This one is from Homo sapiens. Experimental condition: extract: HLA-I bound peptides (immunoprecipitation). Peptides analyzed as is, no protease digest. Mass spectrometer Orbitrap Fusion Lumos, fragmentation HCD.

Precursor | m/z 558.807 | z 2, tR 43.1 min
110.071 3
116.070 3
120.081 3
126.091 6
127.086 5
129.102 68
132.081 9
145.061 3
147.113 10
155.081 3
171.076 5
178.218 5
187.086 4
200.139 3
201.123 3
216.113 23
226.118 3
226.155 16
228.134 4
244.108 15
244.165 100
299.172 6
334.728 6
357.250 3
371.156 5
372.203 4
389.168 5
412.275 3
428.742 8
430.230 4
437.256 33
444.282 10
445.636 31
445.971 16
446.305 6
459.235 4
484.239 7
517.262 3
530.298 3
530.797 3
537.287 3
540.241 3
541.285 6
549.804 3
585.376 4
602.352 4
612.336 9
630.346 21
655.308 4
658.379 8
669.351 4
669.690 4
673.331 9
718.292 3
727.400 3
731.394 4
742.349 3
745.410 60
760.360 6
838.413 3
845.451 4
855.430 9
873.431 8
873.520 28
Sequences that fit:
1. GWKSVDSIPK - 0.99
PTMs: none | Share of listed intensity explained: 62% | Bonds covered: 8 of 9 | Residues the ladder does not order: V5-D6
Marked peaks: 129.10: y1-H2O+; 147.11: y1+; 201.12: int SI; 216.11: a2+; 226.16: y2-H2O+; 244.11: b2+; 244.17: y2+; 357.25: y3+; 372.20: b3+; 389.17: int SVDS; 428.74: y8-NH3++; 430.23: int KSVD; 437.26: y8++; 444.28: y4+; 459.24: b4+; 530.30: y9++; 530.80: y9++ iso1; 549.80: p-H2O++; 658.38: y6+; 673.33: b6+; 727.40: y7-H2O+; 742.35: b7-H2O+; 745.41: y7+; 760.36: b7+; 855.43: b8-H2O+